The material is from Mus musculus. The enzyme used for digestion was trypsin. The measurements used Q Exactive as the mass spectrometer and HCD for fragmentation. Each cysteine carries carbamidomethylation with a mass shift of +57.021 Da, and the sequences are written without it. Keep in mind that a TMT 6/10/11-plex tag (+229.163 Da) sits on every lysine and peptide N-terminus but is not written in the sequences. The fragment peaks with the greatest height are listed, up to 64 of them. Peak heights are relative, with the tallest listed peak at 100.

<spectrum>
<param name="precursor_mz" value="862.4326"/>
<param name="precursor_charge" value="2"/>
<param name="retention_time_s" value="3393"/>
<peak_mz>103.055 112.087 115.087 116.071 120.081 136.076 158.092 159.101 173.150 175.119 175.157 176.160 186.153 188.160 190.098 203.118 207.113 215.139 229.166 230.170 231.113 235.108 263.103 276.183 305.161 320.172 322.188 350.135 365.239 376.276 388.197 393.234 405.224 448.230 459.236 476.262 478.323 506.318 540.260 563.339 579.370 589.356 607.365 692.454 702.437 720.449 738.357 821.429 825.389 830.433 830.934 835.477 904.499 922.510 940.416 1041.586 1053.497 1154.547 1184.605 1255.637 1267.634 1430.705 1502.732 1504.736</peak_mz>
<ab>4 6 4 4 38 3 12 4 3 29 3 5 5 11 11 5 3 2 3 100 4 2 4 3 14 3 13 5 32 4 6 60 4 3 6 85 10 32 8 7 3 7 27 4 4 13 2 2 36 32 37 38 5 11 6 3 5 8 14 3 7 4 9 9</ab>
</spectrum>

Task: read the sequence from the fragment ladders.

At charge 2+, a precursor m/z of 862.4326 gives a neutral mass of 1722.851 Da.

The y ions, taken from the C-terminus, build up from water plus a proton (19.018):
y1 175.119: +156.101 = R
y2 322.188: +147.069 = F
y4 540.260: +218.072 = a gap that could be A + M(+15.99), or M + S
Gap from the last y ion to MH+: 1183.60 = an unassigned stretch

Reading the b ions from the N-terminus, with a proton (1.007) as the start:
b1 393.234: +392.227 = Y with the terminal +229.16
b2 506.318: +113.084 = L/I
b3 607.365: +101.047 = T
b4 720.449: +113.084 = L/I
b5 835.477: +115.028 = D
b6 922.510: +87.033 = S
b8 1184.605: +262.095 = a gap that could be D + F, or M + M
b9 1255.637: +71.032 = A
What is left from the last b ion to MH+ less water: 450.21 = an unassigned stretch

Across the two ladders, b 1255.637 to the complement of y 322.188: 147.04 = M(+15.99)

Combined: YLTLDS<262.095>AM(ox)FR. These steps give only the mass of each gap. Mass does not tell L from I, so L stands for either.

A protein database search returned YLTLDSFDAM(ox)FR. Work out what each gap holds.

262.095 Da is FD, whose residues add up to 262.095.
Total: 1722.849 Da calculated, 1722.851 Da from the precursor.

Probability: 0.99
What each peak is:
112.087 R-NH3 immonium
120.081 F immonium
136.076 Y immonium
158.092 y1-NH3
175.119 y1
207.113 internal SF-CO
215.139 internal LT
230.170 tag ion
235.108 internal SF
263.103 internal FD
305.161 y2-NH3
322.188 y2
350.135 internal DSF
365.239 a1
393.234 b1
405.224 y3-CH4SO
476.262 y4-CH4SO
478.323 a2
506.318 b2
540.260 y4
579.370 a3
589.356 b3-H2O
607.365 b3
692.454 a4
702.437 b4-H2O
720.449 b4
738.357 y6-CH4SO
825.389 y7-CH4SO
830.433 precursor-CH4SO^2
830.934 precursor-CH4SO^2 13C
835.477 b5
904.499 b6-H2O
922.510 b6
940.416 y8-CH4SO
1053.497 y9-CH4SO
1154.547 y10-CH4SO
1184.605 b8
1255.637 b9
1267.634 y11-CH4SO